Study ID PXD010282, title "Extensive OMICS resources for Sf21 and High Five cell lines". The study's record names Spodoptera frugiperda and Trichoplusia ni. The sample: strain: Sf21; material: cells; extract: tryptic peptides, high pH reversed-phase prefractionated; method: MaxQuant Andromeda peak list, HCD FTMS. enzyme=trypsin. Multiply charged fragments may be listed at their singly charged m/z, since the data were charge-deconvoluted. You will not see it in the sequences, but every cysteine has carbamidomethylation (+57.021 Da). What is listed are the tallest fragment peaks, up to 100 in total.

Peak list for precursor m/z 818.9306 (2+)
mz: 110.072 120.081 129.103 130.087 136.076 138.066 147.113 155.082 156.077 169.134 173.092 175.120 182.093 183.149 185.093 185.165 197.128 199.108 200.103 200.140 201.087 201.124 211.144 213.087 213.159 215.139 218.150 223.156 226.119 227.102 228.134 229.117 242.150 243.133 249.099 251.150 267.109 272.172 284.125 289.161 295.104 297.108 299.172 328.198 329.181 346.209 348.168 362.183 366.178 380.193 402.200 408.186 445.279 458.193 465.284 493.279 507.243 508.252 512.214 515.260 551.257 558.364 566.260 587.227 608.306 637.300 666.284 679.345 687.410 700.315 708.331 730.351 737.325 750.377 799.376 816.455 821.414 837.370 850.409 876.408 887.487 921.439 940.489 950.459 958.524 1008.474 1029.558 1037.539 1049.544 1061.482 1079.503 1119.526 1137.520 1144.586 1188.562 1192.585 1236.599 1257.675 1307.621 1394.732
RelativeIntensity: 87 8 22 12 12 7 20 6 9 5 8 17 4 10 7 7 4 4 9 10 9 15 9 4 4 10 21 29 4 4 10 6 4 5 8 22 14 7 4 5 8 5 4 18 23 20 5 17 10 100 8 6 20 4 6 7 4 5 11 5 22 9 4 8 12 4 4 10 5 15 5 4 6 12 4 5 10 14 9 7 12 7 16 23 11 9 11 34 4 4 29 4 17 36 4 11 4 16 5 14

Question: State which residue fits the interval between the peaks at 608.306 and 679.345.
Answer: Spacing 71.039 -> alanine (A), residue mass 71.037.

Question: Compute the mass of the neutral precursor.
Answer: It comes to 1635.847 Da, via (m/z − 1.00728) × 2.

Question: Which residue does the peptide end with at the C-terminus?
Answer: Lysine, symbol K.

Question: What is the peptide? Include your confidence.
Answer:
- LEHIDAAAEELVQAK (prob. 0.99)

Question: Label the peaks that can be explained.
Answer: 380.193 -> b3+ | 110.072 -> imm H | 1144.586 -> y11+ | 1079.503 -> b10+ | 223.156 -> internal-HI-CO | 329.181 -> y3-NH3+ | 950.459 -> b9+ | 129.103 -> y1-H2O+ | 251.150 -> internal-HI | 218.150 -> y2+ | 147.113 -> y1+ | 346.209 -> y3+ | 445.279 -> y4+ | 328.198 -> y3-H2O+ | 362.183 -> b3-H2O+ | 1257.675 -> y12+ | 201.124 -> y2-NH3+ | 267.109 -> internal-EH | 1394.732 -> y13+ | 130.087 -> y1-NH3+ | 608.306 -> b5+ | 750.377 -> b7+ | 887.487 -> y8+ | 958.524 -> y9+ | 1029.558 -> y10+ | 1192.585 -> b11+ | 200.140 -> y2-H2O+ | 215.139 -> a2+ | 821.414 -> b8+ | 679.345 -> b6+ | 366.178 -> internal-HID | 228.134 -> internal-VQ | 201.087 -> internal-AE | 558.364 -> y5+ | 200.103 -> internal-QA | 173.092 -> internal-AE-CO | 249.099 -> internal-EH-H2O | 185.165 -> internal-LV-CO | 493.279 -> b4+ | 229.117 -> internal-ID | 465.284 -> a4+ | 687.410 -> y6+ | 243.133 -> b2+ | 816.455 -> y7+ | 299.172 -> internal-VQA | 213.159 -> internal-LV | 1061.482 -> b10-H2O+